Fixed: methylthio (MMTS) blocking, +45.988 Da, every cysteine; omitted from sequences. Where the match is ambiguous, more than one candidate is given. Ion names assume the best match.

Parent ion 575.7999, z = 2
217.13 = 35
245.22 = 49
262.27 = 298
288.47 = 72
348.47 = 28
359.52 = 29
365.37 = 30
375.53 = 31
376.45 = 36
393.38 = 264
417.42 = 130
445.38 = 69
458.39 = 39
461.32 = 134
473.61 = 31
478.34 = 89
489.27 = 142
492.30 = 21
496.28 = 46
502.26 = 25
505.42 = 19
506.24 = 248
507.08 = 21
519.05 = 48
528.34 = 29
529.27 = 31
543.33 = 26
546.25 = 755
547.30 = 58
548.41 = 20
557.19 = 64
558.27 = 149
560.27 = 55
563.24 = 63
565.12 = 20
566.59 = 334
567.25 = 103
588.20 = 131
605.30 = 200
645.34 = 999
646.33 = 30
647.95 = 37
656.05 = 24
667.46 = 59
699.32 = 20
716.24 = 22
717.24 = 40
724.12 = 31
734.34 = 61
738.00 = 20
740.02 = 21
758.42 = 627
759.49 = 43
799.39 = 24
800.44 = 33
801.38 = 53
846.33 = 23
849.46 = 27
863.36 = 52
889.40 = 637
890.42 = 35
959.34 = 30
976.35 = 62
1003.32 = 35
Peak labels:
- y3 +ELR, 417.42
- y4 +E, 546.25
- y5 +V, 645.34
- y6 +L, 758.42
- y7 +M, 889.40
- y8^2+ +N, 502.26
- b2 +FN, 262.27
- b4 +ML, 506.24
- b5 +V, 605.30
- b6 +E, 734.34
- b7 +E, 863.36
- y4-18, 528.34
- y4-17, 529.27
- b2-17, 245.22
- b4-17, 489.27
- b5-17, 588.20
- b6-18, 716.24
- b6-17, 717.24
- b7-17, 846.33
- b8-17, 959.34
- prec-18^2+, 566.59
- b4 iso1, 507.08
- y4 iso1, 547.30
- y5 iso1, 646.33
- y6 iso1, 759.49
- y7 iso1, 890.42
Interpretation: FNMLVEELR (prob. 99%)
PTMs: none
Elemental formula: C51H83N13O15S
Calculated monoisotopic mass: 1149.5852 Da
Precursor mass error: +0.0 ppm
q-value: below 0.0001
Observed mass: 1149.585 Da
Order taken from the database: L8-R9

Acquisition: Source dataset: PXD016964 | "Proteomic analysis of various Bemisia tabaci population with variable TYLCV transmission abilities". The sample was sourced from Bemisia tabaci. Conditions of this sample: material: whole adult insects; medium: cotton seedlings. The peptides result from digestion with trypsin. Tandem mass spectra were obtained on LTQ Orbitrap Velos. Low-resolution MS/MS; allow 0.5 m/z on fragment masses.